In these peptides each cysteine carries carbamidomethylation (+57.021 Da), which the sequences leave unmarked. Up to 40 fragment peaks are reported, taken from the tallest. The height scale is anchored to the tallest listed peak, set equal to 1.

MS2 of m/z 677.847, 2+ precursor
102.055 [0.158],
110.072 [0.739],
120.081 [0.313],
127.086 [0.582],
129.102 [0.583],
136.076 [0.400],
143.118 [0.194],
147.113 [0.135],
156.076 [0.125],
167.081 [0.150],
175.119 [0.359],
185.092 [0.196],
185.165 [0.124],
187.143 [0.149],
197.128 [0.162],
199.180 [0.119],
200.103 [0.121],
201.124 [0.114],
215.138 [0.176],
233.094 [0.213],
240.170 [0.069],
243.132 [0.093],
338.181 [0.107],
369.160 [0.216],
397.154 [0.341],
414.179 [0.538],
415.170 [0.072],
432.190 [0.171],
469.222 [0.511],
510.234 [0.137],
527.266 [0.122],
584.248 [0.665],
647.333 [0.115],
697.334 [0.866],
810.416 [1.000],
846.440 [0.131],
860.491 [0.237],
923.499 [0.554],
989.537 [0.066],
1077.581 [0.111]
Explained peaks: y(1) +R (175.119), y(2) +Y (338.181), y(3) +M (469.222), y(4) +D (584.248), y(5) +L (697.334), y(6) +L (810.416), y(7) +L (923.499), b(3) +[+43.0058]-EMK (432.190), b(3)-H2O (414.179), b(4)-H2O (527.266), Imm-E (102.055), Imm-Y (136.076)
Peptide candidates: {"[+43.0058]-EMKLLLDMYR": 0.99}
Chemical formula: C59H99N15O17S2
Source protein: E3 ubiquitin-protein ligase BRE1A (RNF20, Q5VTR2)
Organism: Homo sapiens
Neutral mass: 1353.679 Da

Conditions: Source organism: Homo sapiens. Experimental condition: strain: LoVo. Protease used: trypsin. Fragmentation mode: HCD.